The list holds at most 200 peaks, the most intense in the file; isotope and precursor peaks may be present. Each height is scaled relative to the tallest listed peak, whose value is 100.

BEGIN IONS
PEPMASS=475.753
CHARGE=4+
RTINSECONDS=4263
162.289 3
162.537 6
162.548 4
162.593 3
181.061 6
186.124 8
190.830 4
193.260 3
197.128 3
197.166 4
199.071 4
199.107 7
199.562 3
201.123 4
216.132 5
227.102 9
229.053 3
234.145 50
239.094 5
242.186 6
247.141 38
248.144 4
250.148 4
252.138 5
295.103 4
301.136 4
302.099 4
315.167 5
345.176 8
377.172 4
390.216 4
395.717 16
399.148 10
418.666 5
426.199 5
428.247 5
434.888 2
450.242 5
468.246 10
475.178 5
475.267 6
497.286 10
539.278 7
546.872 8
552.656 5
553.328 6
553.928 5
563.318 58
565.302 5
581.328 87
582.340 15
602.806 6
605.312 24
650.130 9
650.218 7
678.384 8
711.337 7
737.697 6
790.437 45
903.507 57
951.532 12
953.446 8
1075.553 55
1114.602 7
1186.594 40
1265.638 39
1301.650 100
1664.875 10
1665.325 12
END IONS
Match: EDLKLPEGDLGKEIESK (0.99)
Chemical formula: C82H138N20O31; Explained intensity: 59%; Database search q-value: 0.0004
Peak identities: 1301.650 is y12; 581.328 is b5-H2O; 903.507 is y8; 1075.553 is y10; 234.145 is y2; 790.437 is y7; 1186.594 is y11-H2O; 605.312 is y5; 395.717 is y7++; 399.148 is int. PEGD; 468.246 is b4-H2O; 227.102 is int. PE; 345.176 is y3-H2O; 186.124 is int. GK; 678.384 is b6-H2O; 199.107 is int. PE-CO; 602.806 is y11++; 242.186 is int. LK; 428.247 is int. LGKE; 216.132 is y2-H2O; 315.167 is int. GKE; 302.099 is int. EGD

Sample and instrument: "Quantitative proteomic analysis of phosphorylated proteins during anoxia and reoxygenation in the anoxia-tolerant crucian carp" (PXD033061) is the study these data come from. Source organism: Carassius carassius. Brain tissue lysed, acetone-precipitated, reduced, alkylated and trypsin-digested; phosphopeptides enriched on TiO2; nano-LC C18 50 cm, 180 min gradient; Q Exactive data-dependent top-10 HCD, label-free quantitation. Sample details: material: brain; extract: phosphopeptides (TiO2 enrichment). Protease: trypsin. The instrument was Q Exactive.